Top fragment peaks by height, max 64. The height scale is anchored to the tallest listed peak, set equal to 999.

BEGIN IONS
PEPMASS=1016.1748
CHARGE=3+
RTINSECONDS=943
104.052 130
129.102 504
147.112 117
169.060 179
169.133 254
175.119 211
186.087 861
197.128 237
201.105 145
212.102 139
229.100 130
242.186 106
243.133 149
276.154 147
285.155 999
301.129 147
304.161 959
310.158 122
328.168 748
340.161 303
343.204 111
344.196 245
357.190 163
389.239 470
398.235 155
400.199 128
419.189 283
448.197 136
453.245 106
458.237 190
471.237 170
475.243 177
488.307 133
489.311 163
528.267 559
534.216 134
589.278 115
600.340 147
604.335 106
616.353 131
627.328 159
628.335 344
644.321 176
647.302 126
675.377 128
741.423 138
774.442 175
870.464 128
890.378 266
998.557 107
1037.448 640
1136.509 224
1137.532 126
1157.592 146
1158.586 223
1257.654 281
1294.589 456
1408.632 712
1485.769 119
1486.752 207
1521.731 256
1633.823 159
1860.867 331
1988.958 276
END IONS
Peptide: MPVFNWVALKPNQINGTVFNEIDDER [0.99]
Elemental formula: C137H208N36O41S
Monoisotopic mass: 3045.5018 Da
Error: +0.2 ppm
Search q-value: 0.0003
Neutral mass: 3045.503 Da
Stretches of unproven order: M1-P2, W6-L9, P11-Q13, G16-T17, N20-E21
Ion assignments: 285.155 -> internal-ING | 304.161 -> y2 | 328.168 -> b3 | 1408.632 -> y12 | 1037.448 -> y8 | 1294.589 -> y11 | 1860.867 -> y16 | 340.161 -> internal-PNQ | 419.189 -> y3 | 1988.958 -> y17 | 890.378 -> y7 | 1521.731 -> y13 | 344.196 -> internal-PVF | 1136.509 -> y9 | 175.119 -> y1 | 458.237 -> internal-PVFN | 475.243 -> b4 | 644.321 -> internal-PVFNW | 471.237 -> internal-NWVA | 357.190 -> internal-WVA | 201.105 -> a2 | 448.197 -> internal-FNW | 534.216 -> y4 | 229.100 -> b2 | 104.052 -> immonium M | 400.199 -> internal-NWV | 647.302 -> y5 | 310.158 -> b3-H2O | 589.278 -> b5 | 453.245 -> internal-PNQI

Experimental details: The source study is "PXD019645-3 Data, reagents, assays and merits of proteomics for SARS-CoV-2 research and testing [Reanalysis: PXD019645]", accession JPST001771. Digestion was done with trypsin. Measurements were performed with Orbitrap Fusion Lumos as the instrument.